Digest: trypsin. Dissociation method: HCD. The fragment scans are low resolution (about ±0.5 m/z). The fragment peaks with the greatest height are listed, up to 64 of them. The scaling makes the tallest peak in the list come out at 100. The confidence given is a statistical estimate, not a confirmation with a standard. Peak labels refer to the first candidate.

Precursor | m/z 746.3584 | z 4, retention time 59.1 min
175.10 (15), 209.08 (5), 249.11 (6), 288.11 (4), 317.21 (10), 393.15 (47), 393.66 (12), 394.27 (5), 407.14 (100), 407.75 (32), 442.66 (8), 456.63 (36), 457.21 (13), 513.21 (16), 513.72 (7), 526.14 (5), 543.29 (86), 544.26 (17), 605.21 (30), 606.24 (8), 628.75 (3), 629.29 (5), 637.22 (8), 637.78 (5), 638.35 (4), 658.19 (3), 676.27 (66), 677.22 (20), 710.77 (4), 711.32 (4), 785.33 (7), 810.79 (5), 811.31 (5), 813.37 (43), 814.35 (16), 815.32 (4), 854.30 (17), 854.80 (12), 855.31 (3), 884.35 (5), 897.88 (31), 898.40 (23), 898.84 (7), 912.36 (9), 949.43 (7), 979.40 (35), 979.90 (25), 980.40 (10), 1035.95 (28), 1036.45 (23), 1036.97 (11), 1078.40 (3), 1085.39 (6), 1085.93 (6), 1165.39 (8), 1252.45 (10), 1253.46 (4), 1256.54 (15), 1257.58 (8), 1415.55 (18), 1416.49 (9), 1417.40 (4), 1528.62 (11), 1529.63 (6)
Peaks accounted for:
  407.14 b6++
  543.29 y5
  676.27 b5
  813.37 b6
  456.63 b7++
  979.40 y17++
  897.88 y16++
  605.21 b4
  1035.95 y18++
  677.22 b5 iso1
  854.30 y15++
  544.26 y5 iso1
  814.35 y7
  513.21 b8++
  1256.54 y11-NH3
  175.10 y1
  317.21 y3
  912.36 b7
  606.24 b4 iso1
  785.33 a6
  810.79 y14++
  711.32 y12++
  815.32 y7 iso1
Candidates:
- [+57.0215]-FREDAHVLYSSEAFPTNFRDPEAAR, probability 0.50
- FRED[+57.0215]AHVLYSSEAFPTNFRDPEAAR, probability 0.10
- FRE[+57.0215]DAHVLYSSEAFPTNFRDPEAAR, probability 0.10
Observed mass: 2981.404 Da